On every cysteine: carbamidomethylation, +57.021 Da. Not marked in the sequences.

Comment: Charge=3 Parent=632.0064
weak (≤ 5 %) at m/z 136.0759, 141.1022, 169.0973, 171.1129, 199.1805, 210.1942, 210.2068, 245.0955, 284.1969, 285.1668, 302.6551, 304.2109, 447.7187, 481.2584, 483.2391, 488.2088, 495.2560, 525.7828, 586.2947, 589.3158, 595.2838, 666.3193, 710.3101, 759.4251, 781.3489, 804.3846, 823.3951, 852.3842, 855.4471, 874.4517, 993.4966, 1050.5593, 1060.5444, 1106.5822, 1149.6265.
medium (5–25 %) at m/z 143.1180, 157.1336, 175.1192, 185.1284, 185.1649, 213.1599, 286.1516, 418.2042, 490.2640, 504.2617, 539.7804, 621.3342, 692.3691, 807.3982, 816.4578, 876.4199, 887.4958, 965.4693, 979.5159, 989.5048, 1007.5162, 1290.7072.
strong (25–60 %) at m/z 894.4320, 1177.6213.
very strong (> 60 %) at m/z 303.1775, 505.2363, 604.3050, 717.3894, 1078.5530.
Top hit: ALLDAHADSLAVLVSDQR [99%]
Chemical formula: C81H136N24O28
Mass error: +0.9 ppm
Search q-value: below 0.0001
Protein: Response regulator (H16_A3117, Q0K729)
Residues: 48-65
Protein's organism: Cupriavidus necator
Precursor neutral mass: 1892.997 Da
Annotated peaks: 143.1180 is int. AV-28 | 157.1336 is a2 | 171.1129 is int. AV | 175.1192 is y1 | 185.1284 is b2 | 185.1649 is int. VL-28 | 213.1599 is int. VL | 284.1969 is int. LAV | 285.1668 is y2-18 | 286.1516 is y2-17 | 302.6551 is y5^2 | 303.1775 is y2 | 418.2042 is y3 | 447.7187 is b9^2 | 488.2088 is y4-17 | 495.2560 is b10-18^2 | 504.2617 is b10^2 | 505.2363 is y4 | 539.7804 is b11^2 | 586.2947 is y5-18 | 589.3158 is b12^2 | 604.3050 is y5 | 621.3342 is b6 | 692.3691 is b7 | 717.3894 is y6 | 807.3982 is b8 | 816.4578 is y7 | 855.4471 is y16^2 | 876.4199 is b9-18 | 887.4958 is y8 | 894.4320 is b9 | 979.5159 is a10 | 989.5048 is b10-18 | 1007.5162 is b10 | 1050.5593 is a11 | 1060.5444 is b11-18 | 1078.5530 is b11 | 1149.6265 is a12 | 1177.6213 is b12 | 1290.7072 is b13

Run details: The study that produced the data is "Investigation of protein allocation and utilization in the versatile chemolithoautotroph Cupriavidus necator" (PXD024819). The sample under study is from Cupriavidus necator H16. Sample details: strain: H16 (DSM 428); genome: GCA_000009285.2; material: whole cells; setting: chemostat steady state; medium: minimal medium, ammonium limitation (fructose carbon source); dilution rate: 0.25 per hour. The protein sample was treated with trypsin for digestion. Instrument = Q Exactive HF; fragmentation = HCD.